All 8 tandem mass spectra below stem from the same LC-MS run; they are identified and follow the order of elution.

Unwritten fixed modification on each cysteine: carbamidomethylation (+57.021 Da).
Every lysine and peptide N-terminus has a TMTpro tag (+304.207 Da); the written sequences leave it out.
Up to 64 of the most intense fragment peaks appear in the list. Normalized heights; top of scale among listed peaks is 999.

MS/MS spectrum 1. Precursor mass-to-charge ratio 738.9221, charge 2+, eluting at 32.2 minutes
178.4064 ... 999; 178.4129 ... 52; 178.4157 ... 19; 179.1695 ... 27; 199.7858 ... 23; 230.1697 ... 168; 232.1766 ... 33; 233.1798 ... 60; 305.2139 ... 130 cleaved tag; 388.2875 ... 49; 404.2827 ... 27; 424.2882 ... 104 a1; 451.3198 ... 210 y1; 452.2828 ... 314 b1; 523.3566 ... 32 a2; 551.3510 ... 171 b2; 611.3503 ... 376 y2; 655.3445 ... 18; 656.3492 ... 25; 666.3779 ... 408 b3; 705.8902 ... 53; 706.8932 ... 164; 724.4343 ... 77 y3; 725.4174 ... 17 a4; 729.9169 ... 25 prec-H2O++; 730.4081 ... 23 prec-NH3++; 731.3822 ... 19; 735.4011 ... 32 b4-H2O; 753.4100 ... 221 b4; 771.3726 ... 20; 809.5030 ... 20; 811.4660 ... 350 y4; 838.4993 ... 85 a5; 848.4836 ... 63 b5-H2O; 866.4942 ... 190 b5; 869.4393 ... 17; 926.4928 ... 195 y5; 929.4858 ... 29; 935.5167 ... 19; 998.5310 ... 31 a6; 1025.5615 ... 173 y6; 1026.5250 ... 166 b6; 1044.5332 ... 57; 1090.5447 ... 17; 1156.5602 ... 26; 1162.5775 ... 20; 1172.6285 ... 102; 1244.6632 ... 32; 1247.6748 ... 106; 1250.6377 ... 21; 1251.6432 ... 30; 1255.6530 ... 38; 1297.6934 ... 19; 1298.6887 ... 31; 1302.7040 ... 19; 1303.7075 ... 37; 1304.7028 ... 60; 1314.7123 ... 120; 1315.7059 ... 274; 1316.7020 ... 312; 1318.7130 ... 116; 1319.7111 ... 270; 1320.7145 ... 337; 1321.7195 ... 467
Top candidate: FVDSICK
Confidence in the match: confident

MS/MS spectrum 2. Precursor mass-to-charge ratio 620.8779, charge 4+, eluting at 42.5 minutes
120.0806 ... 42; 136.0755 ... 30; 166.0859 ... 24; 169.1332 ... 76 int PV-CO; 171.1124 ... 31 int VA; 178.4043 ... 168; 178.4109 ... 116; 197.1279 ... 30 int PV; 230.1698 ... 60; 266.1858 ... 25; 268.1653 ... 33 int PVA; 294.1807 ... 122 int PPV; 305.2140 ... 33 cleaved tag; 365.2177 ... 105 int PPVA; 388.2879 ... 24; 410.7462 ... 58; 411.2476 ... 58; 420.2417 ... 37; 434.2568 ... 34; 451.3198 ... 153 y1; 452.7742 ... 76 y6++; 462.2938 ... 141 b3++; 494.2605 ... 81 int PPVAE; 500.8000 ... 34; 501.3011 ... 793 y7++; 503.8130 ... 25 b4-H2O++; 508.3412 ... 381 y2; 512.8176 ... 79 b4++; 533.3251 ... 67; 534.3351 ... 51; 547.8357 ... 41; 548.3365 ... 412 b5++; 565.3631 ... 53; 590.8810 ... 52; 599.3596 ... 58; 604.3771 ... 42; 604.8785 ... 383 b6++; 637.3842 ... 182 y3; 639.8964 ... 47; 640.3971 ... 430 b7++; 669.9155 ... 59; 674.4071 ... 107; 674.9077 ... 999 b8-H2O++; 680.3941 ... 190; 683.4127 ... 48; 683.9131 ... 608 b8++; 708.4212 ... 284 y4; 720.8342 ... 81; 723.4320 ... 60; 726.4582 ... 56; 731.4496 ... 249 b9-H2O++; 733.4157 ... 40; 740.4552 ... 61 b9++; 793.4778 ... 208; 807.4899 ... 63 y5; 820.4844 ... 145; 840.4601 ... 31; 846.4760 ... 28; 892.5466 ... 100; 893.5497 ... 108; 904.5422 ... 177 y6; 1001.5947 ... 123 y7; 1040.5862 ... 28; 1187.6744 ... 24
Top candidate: KADTALASIPPVAEGK
Confidence in the match: confident

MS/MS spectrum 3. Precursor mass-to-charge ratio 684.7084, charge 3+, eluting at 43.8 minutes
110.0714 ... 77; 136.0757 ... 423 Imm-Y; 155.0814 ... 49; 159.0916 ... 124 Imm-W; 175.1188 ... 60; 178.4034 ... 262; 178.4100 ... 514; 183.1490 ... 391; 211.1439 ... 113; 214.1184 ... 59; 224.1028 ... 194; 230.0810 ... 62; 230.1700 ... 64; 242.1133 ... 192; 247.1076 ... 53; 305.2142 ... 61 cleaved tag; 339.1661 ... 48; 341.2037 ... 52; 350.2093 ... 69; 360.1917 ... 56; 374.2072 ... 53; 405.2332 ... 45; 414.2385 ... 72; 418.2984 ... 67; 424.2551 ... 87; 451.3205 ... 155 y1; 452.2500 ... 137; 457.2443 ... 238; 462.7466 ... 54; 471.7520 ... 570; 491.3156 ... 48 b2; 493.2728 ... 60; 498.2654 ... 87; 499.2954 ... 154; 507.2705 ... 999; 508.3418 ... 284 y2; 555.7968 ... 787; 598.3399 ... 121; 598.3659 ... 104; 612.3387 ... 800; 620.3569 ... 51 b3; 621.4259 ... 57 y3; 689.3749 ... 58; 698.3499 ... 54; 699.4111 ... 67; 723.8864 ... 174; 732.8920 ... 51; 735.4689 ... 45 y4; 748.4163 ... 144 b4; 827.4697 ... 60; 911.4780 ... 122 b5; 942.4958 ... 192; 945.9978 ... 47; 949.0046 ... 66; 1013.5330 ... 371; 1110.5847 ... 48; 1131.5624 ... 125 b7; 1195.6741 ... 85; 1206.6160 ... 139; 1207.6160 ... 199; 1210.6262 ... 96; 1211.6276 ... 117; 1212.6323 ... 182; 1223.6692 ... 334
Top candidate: SVEQYYGWNIGK
Confidence in the match: fairly confident

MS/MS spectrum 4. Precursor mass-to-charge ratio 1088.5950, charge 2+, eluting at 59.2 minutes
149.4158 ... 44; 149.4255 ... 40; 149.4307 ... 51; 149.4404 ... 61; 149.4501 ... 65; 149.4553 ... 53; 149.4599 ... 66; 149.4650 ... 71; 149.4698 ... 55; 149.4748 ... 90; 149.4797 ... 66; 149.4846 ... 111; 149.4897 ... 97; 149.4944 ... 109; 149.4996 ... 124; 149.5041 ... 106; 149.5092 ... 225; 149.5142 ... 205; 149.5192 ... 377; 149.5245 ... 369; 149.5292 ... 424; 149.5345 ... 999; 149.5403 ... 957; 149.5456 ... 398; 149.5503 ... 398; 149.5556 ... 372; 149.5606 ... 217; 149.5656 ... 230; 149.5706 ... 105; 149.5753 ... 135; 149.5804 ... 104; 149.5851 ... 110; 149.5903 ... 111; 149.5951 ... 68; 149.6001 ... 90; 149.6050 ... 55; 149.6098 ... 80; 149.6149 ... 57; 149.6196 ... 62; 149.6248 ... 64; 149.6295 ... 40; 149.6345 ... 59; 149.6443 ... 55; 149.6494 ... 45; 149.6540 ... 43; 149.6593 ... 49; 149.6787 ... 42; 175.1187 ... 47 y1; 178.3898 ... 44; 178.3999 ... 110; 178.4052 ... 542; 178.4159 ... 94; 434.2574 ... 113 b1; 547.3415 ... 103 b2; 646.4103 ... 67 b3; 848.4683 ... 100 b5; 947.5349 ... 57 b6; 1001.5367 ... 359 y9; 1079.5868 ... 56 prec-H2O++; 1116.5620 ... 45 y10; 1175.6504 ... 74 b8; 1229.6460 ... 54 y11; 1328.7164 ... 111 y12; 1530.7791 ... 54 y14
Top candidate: EIVSDVIDGNEQLSVVR
Confidence in the match: fairly confident

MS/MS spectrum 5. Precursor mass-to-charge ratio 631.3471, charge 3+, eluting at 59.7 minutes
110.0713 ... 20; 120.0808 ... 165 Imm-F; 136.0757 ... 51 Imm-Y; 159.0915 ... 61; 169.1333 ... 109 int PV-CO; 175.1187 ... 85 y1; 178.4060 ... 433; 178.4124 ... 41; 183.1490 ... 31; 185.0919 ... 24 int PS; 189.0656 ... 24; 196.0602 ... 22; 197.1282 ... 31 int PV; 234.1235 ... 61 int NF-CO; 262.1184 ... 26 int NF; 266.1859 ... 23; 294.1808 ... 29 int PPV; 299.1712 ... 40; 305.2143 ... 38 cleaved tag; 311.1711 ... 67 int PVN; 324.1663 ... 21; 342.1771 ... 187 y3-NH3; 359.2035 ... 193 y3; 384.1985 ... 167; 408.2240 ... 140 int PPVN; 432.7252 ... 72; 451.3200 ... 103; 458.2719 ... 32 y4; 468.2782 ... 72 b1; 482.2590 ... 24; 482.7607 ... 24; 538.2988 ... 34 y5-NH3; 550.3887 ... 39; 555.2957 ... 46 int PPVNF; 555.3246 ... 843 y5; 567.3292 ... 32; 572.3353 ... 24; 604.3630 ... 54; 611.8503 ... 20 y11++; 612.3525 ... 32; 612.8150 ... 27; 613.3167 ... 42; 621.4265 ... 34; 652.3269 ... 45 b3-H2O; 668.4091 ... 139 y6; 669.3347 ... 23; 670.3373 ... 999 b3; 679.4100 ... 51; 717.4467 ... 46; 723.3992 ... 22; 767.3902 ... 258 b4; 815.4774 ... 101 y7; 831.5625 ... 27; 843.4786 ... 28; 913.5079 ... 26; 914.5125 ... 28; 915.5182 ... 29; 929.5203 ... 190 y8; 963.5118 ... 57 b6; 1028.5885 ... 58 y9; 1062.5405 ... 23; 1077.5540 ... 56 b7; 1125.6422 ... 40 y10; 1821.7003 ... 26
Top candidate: YSDPPVNFLPVPSR
Confidence in the match: confident

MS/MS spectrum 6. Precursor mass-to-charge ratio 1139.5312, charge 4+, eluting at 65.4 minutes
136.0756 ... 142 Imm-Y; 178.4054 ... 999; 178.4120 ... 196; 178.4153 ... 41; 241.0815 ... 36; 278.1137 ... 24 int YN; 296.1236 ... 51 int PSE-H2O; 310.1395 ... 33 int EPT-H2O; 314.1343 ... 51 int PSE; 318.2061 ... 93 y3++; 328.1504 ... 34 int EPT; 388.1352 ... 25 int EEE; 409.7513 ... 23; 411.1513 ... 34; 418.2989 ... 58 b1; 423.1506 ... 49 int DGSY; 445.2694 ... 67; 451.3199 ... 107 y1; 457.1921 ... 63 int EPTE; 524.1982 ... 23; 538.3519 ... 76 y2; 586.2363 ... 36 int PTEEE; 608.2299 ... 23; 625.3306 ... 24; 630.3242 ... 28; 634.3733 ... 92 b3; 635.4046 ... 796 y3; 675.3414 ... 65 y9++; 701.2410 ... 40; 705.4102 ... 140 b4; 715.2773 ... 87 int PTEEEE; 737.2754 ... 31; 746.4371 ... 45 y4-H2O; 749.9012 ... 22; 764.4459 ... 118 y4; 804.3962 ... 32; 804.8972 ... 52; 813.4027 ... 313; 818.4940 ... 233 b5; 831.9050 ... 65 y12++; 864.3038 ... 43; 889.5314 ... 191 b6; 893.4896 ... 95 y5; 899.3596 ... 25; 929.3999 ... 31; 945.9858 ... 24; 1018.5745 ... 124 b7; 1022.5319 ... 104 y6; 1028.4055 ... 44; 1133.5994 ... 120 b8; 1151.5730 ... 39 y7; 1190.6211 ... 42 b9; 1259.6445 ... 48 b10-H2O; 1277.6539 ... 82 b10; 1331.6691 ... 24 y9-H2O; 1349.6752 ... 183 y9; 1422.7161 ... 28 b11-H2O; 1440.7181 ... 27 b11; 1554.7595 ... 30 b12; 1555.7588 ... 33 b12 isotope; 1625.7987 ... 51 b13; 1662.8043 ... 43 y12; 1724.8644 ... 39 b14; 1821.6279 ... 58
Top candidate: LSEALAEDGSYNAVGFTYGSDYYDPSEPTEEEEPSK
Confidence in the match: confident

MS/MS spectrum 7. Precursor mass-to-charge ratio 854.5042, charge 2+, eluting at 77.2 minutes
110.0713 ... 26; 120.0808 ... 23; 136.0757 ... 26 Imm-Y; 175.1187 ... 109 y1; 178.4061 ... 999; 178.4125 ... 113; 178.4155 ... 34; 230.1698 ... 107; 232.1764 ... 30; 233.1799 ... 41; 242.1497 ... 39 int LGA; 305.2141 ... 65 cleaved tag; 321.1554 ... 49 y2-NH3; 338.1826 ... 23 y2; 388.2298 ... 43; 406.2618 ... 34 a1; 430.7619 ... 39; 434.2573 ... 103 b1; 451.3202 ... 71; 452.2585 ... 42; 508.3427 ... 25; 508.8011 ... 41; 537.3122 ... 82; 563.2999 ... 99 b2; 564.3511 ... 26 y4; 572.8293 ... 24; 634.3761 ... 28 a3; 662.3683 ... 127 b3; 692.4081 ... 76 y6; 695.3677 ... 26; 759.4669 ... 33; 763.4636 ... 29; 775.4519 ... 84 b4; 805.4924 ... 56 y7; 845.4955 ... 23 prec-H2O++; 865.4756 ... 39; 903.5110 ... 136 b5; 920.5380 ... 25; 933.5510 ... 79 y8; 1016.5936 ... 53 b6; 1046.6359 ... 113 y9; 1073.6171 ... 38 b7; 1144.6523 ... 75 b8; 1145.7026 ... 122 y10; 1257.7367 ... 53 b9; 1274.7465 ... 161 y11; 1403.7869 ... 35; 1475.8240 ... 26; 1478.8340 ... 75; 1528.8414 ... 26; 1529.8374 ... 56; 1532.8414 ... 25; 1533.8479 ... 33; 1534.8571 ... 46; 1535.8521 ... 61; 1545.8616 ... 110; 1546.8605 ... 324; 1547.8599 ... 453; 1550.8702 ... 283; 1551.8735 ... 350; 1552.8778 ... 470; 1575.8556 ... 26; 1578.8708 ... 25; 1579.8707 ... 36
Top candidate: EEVLQLGALIYR
Confidence in the match: confident

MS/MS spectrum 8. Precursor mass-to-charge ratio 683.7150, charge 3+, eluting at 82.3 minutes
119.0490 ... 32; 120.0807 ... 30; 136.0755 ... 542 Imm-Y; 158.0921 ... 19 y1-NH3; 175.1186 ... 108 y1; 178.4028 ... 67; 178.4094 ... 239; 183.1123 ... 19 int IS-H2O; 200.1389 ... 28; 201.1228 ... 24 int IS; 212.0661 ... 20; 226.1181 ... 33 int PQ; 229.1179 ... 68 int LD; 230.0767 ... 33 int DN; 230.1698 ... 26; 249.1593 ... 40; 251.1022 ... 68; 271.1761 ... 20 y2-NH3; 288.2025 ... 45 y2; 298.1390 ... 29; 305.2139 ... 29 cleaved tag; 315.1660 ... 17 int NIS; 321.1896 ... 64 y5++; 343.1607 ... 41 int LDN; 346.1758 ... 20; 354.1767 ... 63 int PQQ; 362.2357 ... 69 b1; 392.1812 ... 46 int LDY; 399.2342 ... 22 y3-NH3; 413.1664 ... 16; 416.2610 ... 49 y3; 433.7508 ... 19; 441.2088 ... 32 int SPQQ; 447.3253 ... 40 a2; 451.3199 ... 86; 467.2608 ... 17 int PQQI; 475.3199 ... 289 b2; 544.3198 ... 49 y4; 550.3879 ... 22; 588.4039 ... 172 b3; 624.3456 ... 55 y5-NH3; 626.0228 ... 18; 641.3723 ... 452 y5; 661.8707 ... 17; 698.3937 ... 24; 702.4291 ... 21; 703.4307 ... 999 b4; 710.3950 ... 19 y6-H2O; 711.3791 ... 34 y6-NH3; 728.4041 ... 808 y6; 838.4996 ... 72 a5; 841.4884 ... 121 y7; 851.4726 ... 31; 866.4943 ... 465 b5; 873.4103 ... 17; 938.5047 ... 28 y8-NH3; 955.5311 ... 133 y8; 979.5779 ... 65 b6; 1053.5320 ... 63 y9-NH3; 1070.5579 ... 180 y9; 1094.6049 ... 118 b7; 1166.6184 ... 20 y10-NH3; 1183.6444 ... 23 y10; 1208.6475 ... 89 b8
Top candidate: GILDYLDNISPQQIR
Confidence in the match: confident

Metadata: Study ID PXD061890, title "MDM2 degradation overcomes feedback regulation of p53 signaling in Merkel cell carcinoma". Sample organism: Homo sapiens. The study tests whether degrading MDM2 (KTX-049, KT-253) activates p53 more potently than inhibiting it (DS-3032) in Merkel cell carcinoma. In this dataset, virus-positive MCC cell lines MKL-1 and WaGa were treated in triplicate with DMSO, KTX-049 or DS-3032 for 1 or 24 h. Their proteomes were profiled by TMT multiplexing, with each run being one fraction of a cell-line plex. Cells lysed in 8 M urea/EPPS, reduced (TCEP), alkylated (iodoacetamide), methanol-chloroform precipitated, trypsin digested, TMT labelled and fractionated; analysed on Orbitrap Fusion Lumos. Proteins were digested with trypsin. MS2 spectra: HCD, acquired on Orbitrap Fusion Lumos.